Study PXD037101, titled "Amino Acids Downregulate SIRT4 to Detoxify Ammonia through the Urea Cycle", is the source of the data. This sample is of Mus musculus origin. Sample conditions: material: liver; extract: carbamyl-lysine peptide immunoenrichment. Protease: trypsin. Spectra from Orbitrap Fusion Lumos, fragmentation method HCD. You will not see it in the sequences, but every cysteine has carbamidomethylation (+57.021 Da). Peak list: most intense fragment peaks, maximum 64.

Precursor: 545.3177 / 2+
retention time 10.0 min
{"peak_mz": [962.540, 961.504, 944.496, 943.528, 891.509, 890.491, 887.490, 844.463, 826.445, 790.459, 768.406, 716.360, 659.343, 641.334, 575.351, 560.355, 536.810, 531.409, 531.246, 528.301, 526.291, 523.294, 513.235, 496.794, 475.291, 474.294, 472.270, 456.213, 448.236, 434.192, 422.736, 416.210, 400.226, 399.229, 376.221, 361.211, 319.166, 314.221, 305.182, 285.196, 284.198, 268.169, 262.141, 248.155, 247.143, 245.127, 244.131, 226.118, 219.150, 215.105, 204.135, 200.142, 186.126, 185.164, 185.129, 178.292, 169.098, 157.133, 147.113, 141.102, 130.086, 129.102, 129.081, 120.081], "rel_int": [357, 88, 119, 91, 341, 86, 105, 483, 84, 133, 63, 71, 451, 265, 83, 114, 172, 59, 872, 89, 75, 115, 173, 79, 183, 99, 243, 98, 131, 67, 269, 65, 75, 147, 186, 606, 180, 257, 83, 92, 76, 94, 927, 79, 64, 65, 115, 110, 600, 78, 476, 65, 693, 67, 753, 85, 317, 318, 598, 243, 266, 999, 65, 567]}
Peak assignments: 147.113 (y1 +K), 305.182 (y3 +GT), 376.221 (y4 +A), 475.291 (y5 +V), 890.491 (y9), 200.142 (b2 +KA), 943.528 (b10), 472.270 (b10^2), 129.102 (y1-H2O), 130.086 (y1-NH3), 944.496 (y10-NH3), 536.810 (precursor-NH3^2)
Ranked matches: {"KATSQVVAGTK": "probable, 90%"}
Modifications: none; Theoretical neutral mass: 1088.6190 Da; Intensity explained: 21%; Bonds covered: 5 of 10; Protein match: Kininogen-1 (Kng1, O08677); Measured neutral mass: 1088.621 Da